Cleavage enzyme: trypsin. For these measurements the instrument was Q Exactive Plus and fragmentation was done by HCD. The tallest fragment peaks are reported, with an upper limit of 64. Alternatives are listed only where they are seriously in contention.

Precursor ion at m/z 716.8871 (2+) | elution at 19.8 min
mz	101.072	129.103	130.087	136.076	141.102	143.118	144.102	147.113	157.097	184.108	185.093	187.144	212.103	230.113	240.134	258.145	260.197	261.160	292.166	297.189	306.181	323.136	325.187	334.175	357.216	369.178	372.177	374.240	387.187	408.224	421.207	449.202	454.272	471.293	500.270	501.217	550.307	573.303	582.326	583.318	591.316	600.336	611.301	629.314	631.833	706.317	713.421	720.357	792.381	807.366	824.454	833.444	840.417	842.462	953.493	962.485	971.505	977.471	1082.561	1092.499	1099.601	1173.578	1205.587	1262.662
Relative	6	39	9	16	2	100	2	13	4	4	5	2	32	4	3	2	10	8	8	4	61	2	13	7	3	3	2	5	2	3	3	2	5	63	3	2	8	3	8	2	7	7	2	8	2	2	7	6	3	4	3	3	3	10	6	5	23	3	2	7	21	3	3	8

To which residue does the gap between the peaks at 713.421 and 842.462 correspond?
Spacing 129.041 -> glutamate (E), residue mass 129.043.

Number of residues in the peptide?
11 residues in total.

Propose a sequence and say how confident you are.
(cam)-LYKEEIEPNIK, probability 85%

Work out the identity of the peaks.
y1-H2O	129.103
y1-NH3	130.087
imm Y	136.076
a1	143.118
y1	147.113
int(PN-CO)	184.108
int(PN)	212.103
int(KE-H2O)	240.134
int(KE)	258.145
y2	260.197
int(YK)	292.166
a2	306.181
int(PNI)	325.187
b2	334.175
y6 2+	357.216
int(KEE-H2O)	369.178
int(EEI)	372.177
y3	374.240
int(KEE)	387.187
int(YKE)	421.207
y4	471.293
int(KEEI)	500.270
int(EEIE)	501.217
y9 2+	550.307
b4-H2O	573.303
y5-H2O	582.326
b4	591.316
y5	600.336
y10 2+	631.833
y6	713.421
b5	720.357
y7-H2O	824.454
b6	833.444
y7	842.462
y8-H2O	953.493
b7	962.485
y8	971.505
y9	1099.601
b9	1173.578
y10	1262.662

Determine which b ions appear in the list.
b2, b4, b5, b6, b7 and b9.

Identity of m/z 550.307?
mz=550.307; ion=y9 2+; description=the last 9 residues (KEEIEPNIK), charge 2+